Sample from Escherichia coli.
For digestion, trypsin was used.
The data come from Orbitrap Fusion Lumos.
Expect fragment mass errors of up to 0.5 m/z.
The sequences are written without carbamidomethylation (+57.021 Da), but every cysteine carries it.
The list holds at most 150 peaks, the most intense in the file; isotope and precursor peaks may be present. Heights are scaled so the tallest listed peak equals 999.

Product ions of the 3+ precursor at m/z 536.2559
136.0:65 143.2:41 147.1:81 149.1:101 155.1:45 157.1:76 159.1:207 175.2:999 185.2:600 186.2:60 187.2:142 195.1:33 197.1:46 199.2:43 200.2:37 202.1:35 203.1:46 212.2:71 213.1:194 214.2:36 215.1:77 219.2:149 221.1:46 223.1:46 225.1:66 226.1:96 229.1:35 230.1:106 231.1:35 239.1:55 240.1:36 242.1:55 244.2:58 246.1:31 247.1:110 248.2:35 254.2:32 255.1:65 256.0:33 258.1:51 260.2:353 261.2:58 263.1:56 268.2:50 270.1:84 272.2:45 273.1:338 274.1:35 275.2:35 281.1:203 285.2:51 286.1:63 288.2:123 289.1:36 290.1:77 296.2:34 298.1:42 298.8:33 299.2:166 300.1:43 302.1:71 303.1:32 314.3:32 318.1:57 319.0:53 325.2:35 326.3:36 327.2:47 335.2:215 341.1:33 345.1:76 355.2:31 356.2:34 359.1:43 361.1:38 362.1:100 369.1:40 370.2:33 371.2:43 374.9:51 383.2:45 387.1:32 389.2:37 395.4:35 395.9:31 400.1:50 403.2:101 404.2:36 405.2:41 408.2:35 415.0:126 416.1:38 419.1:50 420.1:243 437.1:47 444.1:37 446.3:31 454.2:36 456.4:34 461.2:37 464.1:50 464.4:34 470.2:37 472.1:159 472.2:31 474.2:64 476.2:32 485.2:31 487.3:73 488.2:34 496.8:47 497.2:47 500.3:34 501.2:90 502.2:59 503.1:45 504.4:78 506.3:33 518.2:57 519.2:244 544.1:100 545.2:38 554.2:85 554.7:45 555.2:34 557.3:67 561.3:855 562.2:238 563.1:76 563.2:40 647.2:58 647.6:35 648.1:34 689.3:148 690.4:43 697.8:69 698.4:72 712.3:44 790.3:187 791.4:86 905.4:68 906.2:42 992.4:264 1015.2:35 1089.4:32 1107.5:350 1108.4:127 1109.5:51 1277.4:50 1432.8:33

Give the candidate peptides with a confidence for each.
VLTWDSDTKPECR
Probability correct: 99%
Next best: none found

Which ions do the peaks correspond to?
175.2 -> y1 | 335.2 -> y2 | 464.1 -> y3 | 561.3 -> y4 | 281.1 -> y4++ | 689.3 -> y5 | 790.3 -> y6 | 905.4 -> y7 | 992.4 -> y8 | 496.8 -> y8++ | 1107.5 -> y9 | 554.2 -> y9++ | 697.8 -> y11++ | 213.1 -> b2 | 314.3 -> b3 | 500.3 -> b4 | 544.1 -> y4-NH3 | 195.1 -> b2-H2O | 296.2 -> b3-H2O | 185.2 -> a2 | 159.1 -> immonium W | 562.2 -> y4 isotope | 690.4 -> y5 isotope | 791.4 -> y6 isotope | 906.2 -> y7 isotope | 1108.4 -> y9 isotope

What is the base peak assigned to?
The peak at m/z 175.2 is assigned to y1, which represents the last residue (R), charge 1+.

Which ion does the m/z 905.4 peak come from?
m/z 905.4: y7, the last 7 residues (DTKPECR), charge 1+.

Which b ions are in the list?
b2, b3 and b4.

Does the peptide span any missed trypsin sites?
No missed sites.